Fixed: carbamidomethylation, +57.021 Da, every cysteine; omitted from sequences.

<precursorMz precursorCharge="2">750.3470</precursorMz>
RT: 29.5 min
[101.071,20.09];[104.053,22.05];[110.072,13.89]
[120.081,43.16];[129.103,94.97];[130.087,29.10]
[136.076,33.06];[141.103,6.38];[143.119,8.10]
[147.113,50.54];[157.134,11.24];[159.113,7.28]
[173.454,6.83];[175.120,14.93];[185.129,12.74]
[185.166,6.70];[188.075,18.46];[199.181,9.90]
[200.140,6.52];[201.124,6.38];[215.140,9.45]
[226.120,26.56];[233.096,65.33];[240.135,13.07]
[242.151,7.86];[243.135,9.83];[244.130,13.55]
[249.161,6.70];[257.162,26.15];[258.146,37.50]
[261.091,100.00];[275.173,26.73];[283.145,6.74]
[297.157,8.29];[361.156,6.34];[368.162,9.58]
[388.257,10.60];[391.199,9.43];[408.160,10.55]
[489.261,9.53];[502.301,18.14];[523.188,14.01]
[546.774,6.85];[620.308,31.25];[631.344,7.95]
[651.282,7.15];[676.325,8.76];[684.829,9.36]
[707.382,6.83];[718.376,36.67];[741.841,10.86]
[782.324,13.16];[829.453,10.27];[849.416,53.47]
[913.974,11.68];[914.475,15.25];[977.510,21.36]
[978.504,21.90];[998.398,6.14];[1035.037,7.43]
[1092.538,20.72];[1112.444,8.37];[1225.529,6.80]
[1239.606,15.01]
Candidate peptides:
1) MEFDKMSENLQK	secure, 99%
Chemical formula: C63H102N16O22S2
Matched intensity: 72%
Bonds covered: 11 of 11
Order not fixed by the main ion series: none
Peak labels: 101.07: immonium Q, 104.05: immonium M, 120.08: immonium F, 129.10: y1-H2O, 130.09: y1-NH3, 147.11: y1, 233.10: a2, 242.15: int(LQ), 244.13: int(DK), 257.16: y2-H2O, 258.15: y2-NH3, 261.09: b2, 275.17: y2, 388.26: y3, 391.20: int(FDK), 408.16: b3, 489.26: y8(2+), 502.30: y4, 523.19: b4, 546.77: y9(2+), 620.31: y10(2+), 631.34: y5, 651.28: b5, 684.83: y11(2+), 718.38: y6, 741.84: p-NH3(2+), 782.32: b6, 849.42: y7, 977.51: y8, 998.40: b8, 1092.54: y9, 1112.44: b9, 1225.53: b10, 1239.61: y10

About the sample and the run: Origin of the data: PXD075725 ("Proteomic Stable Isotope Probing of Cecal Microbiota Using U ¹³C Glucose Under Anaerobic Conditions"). Sample details: organism: mouse cecal microbiota; treatment: 100% U-13C glucose labelling; medium: deoxygenated M9 medium with 0.3 g/L sodium thioglycolate; setting: anaerobic incubation. Proteins were subjected to digestion with trypsin. MS/MS on Orbitrap Fusion Lumos, fragmentation by HCD.